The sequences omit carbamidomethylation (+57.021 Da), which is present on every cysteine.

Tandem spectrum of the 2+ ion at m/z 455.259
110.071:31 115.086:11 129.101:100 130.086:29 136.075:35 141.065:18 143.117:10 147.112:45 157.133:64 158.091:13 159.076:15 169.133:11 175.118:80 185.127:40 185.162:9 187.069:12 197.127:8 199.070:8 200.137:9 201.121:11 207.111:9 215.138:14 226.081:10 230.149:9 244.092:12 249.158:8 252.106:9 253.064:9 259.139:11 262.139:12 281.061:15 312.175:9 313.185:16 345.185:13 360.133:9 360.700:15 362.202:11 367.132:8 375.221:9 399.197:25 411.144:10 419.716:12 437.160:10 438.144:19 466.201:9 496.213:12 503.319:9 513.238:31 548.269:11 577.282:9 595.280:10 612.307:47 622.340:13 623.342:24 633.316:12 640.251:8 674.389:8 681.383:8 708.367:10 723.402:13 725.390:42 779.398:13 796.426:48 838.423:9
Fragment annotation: H immonium (110.071), y1-H2O (129.101), y1-NH3 (130.086), y1 (147.112), a2 (157.133), b2 (185.127), y2 (262.139), internal NHD (367.132), y3 (399.197), internal VNHD (466.201), y4-NH3 (496.213), y4 (513.238), y5-NH3 (595.280), y5 (612.307), y6-NH3 (708.367), y6 (725.390), y7-NH3 (779.398), y7 (796.426)
Peptide candidates:
1. IAIVNHDK 0.99
Modified residues: none
Monoisotopic mass: 908.5080 Da
Intensity explained: 48%
Bond coverage: 7 of 7
Protein match: ATP-binding cassette sub-family E member 1 (ABCE1, P61221)
Location: 8-15
Taxon: Homo sapiens
Measured neutral mass: 908.503 Da

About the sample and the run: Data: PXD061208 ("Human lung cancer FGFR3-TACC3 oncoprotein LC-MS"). Organism(s): Homo sapiens. The sample: strain: A549; material: cell lysate immunoprecipitate; extract: anti-FLAG immunoprecipitation. The digesting enzyme was trypsin. The instrument was Orbitrap Exploris 480, and the fragmentation method was HCD.